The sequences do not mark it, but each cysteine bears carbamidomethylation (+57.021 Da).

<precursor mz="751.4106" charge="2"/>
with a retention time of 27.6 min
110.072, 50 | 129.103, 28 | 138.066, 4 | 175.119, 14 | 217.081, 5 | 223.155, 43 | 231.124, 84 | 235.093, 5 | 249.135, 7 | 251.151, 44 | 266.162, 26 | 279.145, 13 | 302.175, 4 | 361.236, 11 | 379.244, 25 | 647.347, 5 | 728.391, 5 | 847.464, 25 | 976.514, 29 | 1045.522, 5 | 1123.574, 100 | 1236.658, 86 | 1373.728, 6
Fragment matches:
| m/z | ion |
|---|---|
| 110.072 | immonium H |
| 175.119 | y1 |
| 217.081 | internal ES |
| 223.155 | internal HI-CO |
| 249.135 | b2-NH3 |
| 251.151 | internal HI |
| 266.162 | b2 |
| 361.236 | b3-H2O |
| 379.244 | b3 |
| 647.347 | y6 |
| 847.464 | y8 |
| 976.514 | y9 |
| 1123.574 | y10 |
| 1236.658 | y11 |
| 1373.728 | y12 |
Match: KHIFESINGSLTR
Certainty: 99%
Mods: none
Formula: C66H108N20O20
Calculated monoisotopic mass: 1500.8049 Da
Precursor mass error: +1.2 ppm
Share of listed intensity explained: 76%
Bond coverage: 7 of 12
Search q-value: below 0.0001
Stretches of unproven order: S6-I7, N8-T12

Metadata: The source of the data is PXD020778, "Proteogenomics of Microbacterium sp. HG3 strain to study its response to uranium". In terms of species, the sample is from Microbacterium sp. Sample conditions: strain: HG3. Digested with trypsin. Instrument = Q Exactive HF.